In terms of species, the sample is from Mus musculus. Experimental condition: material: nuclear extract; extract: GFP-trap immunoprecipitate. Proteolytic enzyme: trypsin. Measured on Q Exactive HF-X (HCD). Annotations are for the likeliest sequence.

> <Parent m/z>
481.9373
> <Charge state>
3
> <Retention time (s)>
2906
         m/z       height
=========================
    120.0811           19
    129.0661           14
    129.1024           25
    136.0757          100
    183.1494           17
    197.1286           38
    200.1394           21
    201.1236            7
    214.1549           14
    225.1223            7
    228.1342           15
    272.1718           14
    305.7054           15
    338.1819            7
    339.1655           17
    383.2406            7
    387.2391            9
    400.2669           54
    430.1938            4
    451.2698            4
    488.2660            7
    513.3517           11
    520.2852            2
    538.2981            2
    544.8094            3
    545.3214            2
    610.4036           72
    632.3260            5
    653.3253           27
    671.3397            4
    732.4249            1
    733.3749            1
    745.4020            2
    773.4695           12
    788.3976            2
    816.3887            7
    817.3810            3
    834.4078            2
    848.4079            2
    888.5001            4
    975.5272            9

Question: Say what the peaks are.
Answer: 400.2669 (y3), 513.3517 (y4), 610.4036 (y5), 305.7054 (y5++), 773.4695 (y6), 387.2391 (y6++), 888.5001 (y7), 975.5272 (y8), 488.2660 (y8++), 544.8094 (y9++), 671.3397 (b6), 834.4078 (b7), 129.1024 (y1-H2O), 383.2406 (y3-NH3), 225.1223 (b2-NH3), 338.1819 (b3-H2O), 339.1655 (b3-NH3), 451.2698 (b4-H2O), 538.2981 (b5-H2O), 653.3253 (b6-H2O), 816.3887 (b7-H2O), 817.3810 (b7-NH3), 214.1549 (a2), 200.1394 (int(IN-CO)), 201.1236 (int(LS)), 228.1342 (int(IN)), 430.1938 (int(NLSD)), 136.0757 (imm Y)

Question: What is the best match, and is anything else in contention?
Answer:
- QINLSDYPIPRK (prob. 0.99)

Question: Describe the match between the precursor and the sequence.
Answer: The error is +1.3 ppm, given a calculated m/z of 481.9367.

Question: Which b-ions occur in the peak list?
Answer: b6 and b7.

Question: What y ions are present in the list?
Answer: y3, y4, y5, y6, y7, y8 and y9.